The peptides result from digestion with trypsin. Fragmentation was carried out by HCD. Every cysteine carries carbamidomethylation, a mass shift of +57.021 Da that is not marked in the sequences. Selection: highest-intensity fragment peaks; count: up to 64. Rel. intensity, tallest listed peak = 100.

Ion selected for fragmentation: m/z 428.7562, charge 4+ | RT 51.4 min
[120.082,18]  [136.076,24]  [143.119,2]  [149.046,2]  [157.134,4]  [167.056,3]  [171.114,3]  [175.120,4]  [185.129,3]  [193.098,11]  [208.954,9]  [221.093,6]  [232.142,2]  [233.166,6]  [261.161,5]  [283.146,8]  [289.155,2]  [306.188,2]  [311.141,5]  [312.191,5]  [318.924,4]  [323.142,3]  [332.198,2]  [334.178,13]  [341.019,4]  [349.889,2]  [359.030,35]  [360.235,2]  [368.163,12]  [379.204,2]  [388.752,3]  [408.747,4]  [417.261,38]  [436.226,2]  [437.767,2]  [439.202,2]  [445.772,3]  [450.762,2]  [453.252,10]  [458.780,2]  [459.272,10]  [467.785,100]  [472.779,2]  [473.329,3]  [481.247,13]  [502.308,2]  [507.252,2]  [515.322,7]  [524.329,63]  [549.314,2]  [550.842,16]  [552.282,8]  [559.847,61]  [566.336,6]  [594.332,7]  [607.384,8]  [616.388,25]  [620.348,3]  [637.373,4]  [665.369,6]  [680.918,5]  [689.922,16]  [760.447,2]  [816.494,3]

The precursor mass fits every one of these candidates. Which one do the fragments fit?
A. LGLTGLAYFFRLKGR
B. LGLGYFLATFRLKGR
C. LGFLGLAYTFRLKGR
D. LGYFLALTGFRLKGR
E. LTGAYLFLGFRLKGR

D. b and y ion matches: 6 for A, 6 for B, 6 for C, 18 for D and 6 for E.

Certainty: 99%
Explained peaks: 467.785 y8++, 524.329 y9++, 559.847 y10++, 417.261 y7++, 616.388 y11++, 136.076 immonium Y, 120.082 immonium F, 689.922 y12++, 550.842 y10-H2O++, 334.178 b3, 481.247 b4, 368.163 int. GYF, 193.098 int. GY-CO, 459.272 y8-NH3++, 453.252 a4, 607.384 y11-H2O++, 283.146 int. YF-CO, 515.322 y9-H2O++, 594.332 b5, 566.336 a5, 233.166 int. FL-CO, 665.369 b6, 221.093 int. GY, 261.161 int. FL, 311.141 int. YF, 312.191 y8+++, 680.918 y12-H2O++, 408.747 y7-NH3++, 637.373 a6, 175.120 y1, 157.134 int. LA-CO, 388.752 y6++, 171.114 b2, 185.129 int. LA, 816.494 y7-NH3, 620.348 b11++, 458.780 y8-H2O++, 232.142 y2, 143.119 a2, 760.447 b7-H2O, 349.889 y9+++, 332.198 int. FLA, 360.235 y3